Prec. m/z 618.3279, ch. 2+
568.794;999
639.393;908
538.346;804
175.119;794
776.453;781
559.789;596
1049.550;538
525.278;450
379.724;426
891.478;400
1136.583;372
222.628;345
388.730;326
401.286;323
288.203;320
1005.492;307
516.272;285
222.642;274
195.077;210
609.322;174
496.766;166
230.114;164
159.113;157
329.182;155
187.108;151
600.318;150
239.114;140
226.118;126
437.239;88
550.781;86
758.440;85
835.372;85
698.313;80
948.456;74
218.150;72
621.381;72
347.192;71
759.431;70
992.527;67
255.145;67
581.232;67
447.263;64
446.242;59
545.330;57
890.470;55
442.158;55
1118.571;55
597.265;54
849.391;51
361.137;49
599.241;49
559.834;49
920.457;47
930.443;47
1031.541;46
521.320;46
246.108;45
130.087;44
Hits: {"VSGTDHTHILR": 0.99}
Mods: none
Formula: C52H86N18O17
Calculated monoisotopic mass: 1234.6418 Da
Source protein: Sucrose synthase (KK1_027196, A0A151S836)
Protein positions: 357-367
Observed mass: 1234.641 Da
Labelled peaks: 159.113 (a(2)); 175.119 (y(1)); 187.108 (b(2)); 226.118 (b(3)-H2O); 239.114 (int HT); 246.108 (int SGT); 288.203 (y(2)); 361.137 (int SGTD); 379.724 (y(6)-H2O 2+); 388.730 (y(6) 2+); 401.286 (y(3)); 437.239 (y(7)-H2O 2+); 446.242 (y(7) 2+); 496.766 (y(8) 2+); 516.272 (y(9)-H2O 2+); 521.320 (y(4)-NH3); 525.278 (y(9) 2+); 538.346 (y(4)); 559.789 (y(10)-H2O 2+); 568.794 (y(10) 2+); 597.265 (b(6)); 609.322 (precursor-H2O 2+); 621.381 (y(5)-H2O); 639.393 (y(5)); 698.313 (b(7)); 758.440 (y(6)-H2O); 759.431 (y(6)-NH3); 776.453 (y(6)); 835.372 (b(8)); 891.478 (y(7)); 920.457 (a(9)); 930.443 (b(9)-H2O); 948.456 (b(9)); 992.527 (y(8)); 1031.541 (y(9)-H2O); 1049.550 (y(9)); 1118.571 (y(10)-H2O); 1136.583 (y(10))

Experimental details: The origin of the sample is Cajanus cajan. The sample: material: leaf. Digestion was done with trypsin. Spectrometer: Q Exactive HF.